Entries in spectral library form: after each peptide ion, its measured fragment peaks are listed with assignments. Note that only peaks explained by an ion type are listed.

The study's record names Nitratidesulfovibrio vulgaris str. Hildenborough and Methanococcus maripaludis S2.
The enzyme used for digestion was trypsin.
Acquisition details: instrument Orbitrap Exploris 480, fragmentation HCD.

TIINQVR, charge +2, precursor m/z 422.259
101.071 (5) (Q immonium)
175.120 (6) (y1)
187.145 (75) (a2)
197.129 (1) (b2-H2O)
215.140 (15) (b2)
228.135 (1) (internal-IN)
243.110 (1) (internal-NQ)
274.190 (2) (y2)
315.193 (1) (y5^2)
356.196 (2) (internal-INQ)
385.220 (1) (y3-NH3)
402.248 (4) (y3)
499.268 (2) (y4-NH3)
516.291 (28) (y4)
612.350 (4) (y5-NH3)
629.376 (100) (y5)
742.463 (2) (y6)
Reliability: 99%

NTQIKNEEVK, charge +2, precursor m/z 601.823
101.071 (48) (Q immonium)
129.102 (47) (y1-H2O)
130.087 (34) (y1-NH3)
147.113 (73) (y1)
188.103 (35) (a2)
198.087 (9) (b2-H2O)
216.098 (31) (b2)
246.182 (83) (y2)
326.147 (19) (b3-H2O)
344.157 (32) (b3)
375.225 (10) (y3)
457.243 (12) (b4)
472.206 (11) (internal-NEEV)
485.273 (32) (y8-H2O^2)
485.767 (38) (y8-NH3^2)
494.277 (23) (y8^2)
504.268 (12) (y4)
535.797 (9) (y9-H2O^2)
544.799 (65) (y9^2)
592.819 (76) (precursor-H2O^2)
593.312 (100) (precursor-NH3^2)
618.311 (46) (y5)
746.404 (88) (y6)
828.431 (12) (b7)
859.486 (90) (y7)
939.451 (7) (b8-H2O)
940.443 (11) (b8-NH3)
957.471 (59) (b8)
969.527 (12) (y8-H2O)
970.526 (19) (y8-NH3)
987.544 (55) (y8)
1038.522 (8) (b9-H2O)
1056.538 (20) (b9)
Reliability: 99%